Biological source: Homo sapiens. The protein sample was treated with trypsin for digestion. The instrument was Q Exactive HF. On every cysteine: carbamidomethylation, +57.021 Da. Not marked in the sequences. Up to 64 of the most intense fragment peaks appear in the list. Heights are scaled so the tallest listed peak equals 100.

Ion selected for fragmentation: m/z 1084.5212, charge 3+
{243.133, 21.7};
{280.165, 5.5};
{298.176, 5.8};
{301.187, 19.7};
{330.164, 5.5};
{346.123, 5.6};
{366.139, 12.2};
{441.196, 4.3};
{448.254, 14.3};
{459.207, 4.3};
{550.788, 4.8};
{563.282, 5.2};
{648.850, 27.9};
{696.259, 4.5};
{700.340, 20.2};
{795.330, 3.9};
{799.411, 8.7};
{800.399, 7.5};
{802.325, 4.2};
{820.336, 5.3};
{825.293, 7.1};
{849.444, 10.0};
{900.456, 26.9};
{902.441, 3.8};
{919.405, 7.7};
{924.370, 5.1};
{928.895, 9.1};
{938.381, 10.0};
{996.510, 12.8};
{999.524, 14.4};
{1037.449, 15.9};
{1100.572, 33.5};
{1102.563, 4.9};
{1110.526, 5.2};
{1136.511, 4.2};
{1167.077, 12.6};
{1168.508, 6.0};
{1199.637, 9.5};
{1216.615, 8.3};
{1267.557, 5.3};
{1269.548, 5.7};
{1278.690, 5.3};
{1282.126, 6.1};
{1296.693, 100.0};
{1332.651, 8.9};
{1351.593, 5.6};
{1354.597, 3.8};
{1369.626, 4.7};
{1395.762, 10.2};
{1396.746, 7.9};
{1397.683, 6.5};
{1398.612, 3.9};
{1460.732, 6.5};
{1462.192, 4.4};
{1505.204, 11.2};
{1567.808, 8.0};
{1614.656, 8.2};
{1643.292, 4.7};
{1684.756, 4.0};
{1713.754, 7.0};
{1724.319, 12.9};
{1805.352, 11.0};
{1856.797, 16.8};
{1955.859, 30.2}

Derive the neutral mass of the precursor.
It comes to 3250.542 Da, via (m/z − 1.00728) × 3.

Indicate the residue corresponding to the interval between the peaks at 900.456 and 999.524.
Difference 99.068, in line with valine (V) (residue mass 99.068).

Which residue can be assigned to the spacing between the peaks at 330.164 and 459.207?
For a gap of 129.043, the match is glutamate (E), with residue mass 129.043.

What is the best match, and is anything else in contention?
LESEETMVLEAHDAQ[Deamidated]GDVPVTVTVHDFPGK (fairly high, 95%)

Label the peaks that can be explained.
1296.693	y_12
1100.572	y_10
1955.859	b_18
648.850	y_12++
900.456	y_8
243.133	b_2
700.340	y_6
301.187	y_3
1856.797	b_17
999.524	y_9
448.254	y_4
1167.077	y_22++
1505.204	y_28++
1395.762	y_13
1199.637	y_11
928.895	b_17++
1332.651	y_25++
799.411	y_7
1216.615	y_23++
1567.808	y_15
919.405	b_8
1282.126	y_24++
298.176	internal PVT
346.123	internal ESE
330.164	b_3
280.165	internal PVT-H2O
820.336	b_7
1278.690	y_12-H2O
563.282	y_5
1110.526	y_21++
550.788	y_10++
1369.626	b_12
441.196	b_4-H2O
459.207	b_4
802.325	b_7-H2O

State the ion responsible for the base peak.
m/z 1296.693 is due to y_12, that is, the last 12 residues (PVTVTVHDFPGK), charge 1+.